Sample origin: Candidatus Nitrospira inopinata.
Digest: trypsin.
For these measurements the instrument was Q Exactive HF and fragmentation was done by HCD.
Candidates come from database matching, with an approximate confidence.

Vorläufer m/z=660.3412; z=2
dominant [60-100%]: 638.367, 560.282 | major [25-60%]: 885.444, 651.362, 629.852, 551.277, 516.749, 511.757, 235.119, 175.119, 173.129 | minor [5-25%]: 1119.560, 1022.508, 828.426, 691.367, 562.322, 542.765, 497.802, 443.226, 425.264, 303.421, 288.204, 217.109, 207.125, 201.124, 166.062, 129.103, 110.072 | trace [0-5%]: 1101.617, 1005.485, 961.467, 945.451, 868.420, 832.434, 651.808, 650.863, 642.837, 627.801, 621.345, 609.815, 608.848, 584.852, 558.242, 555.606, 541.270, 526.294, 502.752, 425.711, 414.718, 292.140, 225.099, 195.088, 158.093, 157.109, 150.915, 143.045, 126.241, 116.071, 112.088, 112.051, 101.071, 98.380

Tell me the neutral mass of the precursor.
1318.668 Da, i.e. (m/z − 1.00728) × 2.

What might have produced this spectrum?
1) TVPHGHEHHLR | 99%

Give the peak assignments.
110.07: Imm-H; 112.09: Imm-R-NH3; 157.11: y1-H2O; 158.09: y1-NH3; 173.13: a2; 175.12: y1; 195.09: HG internal; 201.12: b2; 207.13: PH-CO internal; 235.12: PH internal; 288.20: y2; 292.14: PHG internal; 414.72: y6(2+); 425.26: y3; 443.23: y7(2+); 502.75: y8-H2O(2+); 511.76: y8(2+); 516.75: b9(2+); 551.28: y9-H2O(2+); 558.24: PHGHE internal; 560.28: y9(2+); 562.32: y4; 609.82: y10(2+); 691.37: y5; 828.43: y6; 868.42: y7-NH3; 885.44: y7; 1005.49: y8-NH3; 1022.51: y8; 1119.56: y9

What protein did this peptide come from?
ornithine cyclodeaminase (NITINOP_1206, A0A0S4KQA3), residues 268 to 278.

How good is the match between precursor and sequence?
The m/z calculates to 660.3394, so the error is +2.7 ppm.

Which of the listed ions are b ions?
b2 and b9.

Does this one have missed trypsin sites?
It has none.